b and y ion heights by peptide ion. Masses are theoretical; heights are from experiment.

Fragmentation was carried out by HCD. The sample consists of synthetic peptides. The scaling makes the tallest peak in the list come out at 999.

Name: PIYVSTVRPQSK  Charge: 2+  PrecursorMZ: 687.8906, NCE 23
211.144 698 b2
234.145 65 y2
374.207 624 b3
459.256 255 y4
473.276 304 b4
560.308 70 b5
582.822 898 y10++
615.357 240 y5
639.364 224 y11++
714.426 119 y6
815.473 314 y7
902.505 999 y8
916.525 299 b8
1001.574 506 y9
1164.637 851 y10

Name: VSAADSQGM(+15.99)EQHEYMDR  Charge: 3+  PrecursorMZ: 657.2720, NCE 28
175.119 108 y1
187.108 330 b2
258.145 106 b3
290.146 36 y2
329.182 81 b4
444.209 40 b5
584.250 180 y4
627.748 33 y9++
656.258 342 y10++
720.288 99 y11++
763.804 507 y12++
821.317 745 y13++
856.836 839 y14++
892.354 979 y15++
935.870 999 y16++
1311.509 45 y10

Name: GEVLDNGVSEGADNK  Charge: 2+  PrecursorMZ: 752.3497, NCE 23
147.113 57 y1
187.071 252 b2
261.156 165 y2
286.140 808 b3
376.183 188 y3
399.224 245 b4
447.220 65 y4
495.728 20 y10++
504.241 294 y5
514.251 177 b5
553.241 21 y11++
609.784 341 y12++
628.294 90 b6
633.284 213 y6
659.318 449 y13++
685.315 83 b7
720.316 975 y7
784.384 179 b8
819.384 152 y8
871.416 44 b9
876.406 442 y9
990.449 465 y10
1000.458 56 b10
1057.480 34 b11
1105.476 999 y11
1128.517 66 b12
1218.560 474 y12
1243.544 70 b13
1317.628 57 y13
1357.587 27 b14

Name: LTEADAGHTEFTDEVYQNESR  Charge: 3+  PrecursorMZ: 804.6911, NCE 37
175.119 374 y1
215.139 270 b2
262.151 381 y2
317.151 20 y5++
344.182 24 b3
391.194 115 y3
448.217 21 y7++
505.237 441 y4
633.295 423 y5
658.304 26 b7
795.363 70 b8
796.358 999 y6
895.427 287 y7
896.411 182 b9
906.395 27 y15++
1024.469 243 y8
1025.453 167 b10
1139.496 185 y9
1172.522 53 b11
1240.544 199 y10
1387.612 129 y11
1388.596 156 b13
1516.655 111 y12
1517.639 142 b14
1617.703 141 y13

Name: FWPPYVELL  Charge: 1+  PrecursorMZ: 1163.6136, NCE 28
334.155 48 b2
733.413 25 y6
790.392 31 b6
830.466 999 y7
1032.519 33 b8

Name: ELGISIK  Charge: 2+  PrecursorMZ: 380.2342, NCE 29
147.113 397 y1
230.660 12 y4++
243.134 26 b2
260.197 136 y2
300.155 4 b3
315.713 19 y6++
347.229 871 y3
460.313 89 y4
517.334 999 y5
630.419 57 y6

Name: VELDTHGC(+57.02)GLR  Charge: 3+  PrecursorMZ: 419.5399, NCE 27
175.119 69 y1
229.118 328 b2
288.203 6 y2
342.202 5 b3
345.224 43 y3
350.171 350 y6++
400.695 492 y7++
457.229 5 b4
458.209 353 y8++
505.255 71 y4
514.751 999 y9++
562.277 589 y5
579.272 559 y10++
699.336 202 y6
800.383 101 y7
915.410 107 y8

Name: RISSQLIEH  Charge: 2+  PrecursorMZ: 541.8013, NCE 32
156.077 999 y1
270.192 7 b2
285.119 283 y2
286.661 24 b5++
343.203 34 b6++
357.224 10 b3
398.203 67 y3
399.745 16 b7++
444.257 14 b4
464.267 4 b8++
511.287 21 y4
572.315 222 b5
639.346 2 y5
685.399 391 b6
726.378 5 y6
798.483 377 b7
813.410 12 y7
926.494 8 y8
927.526 601 b8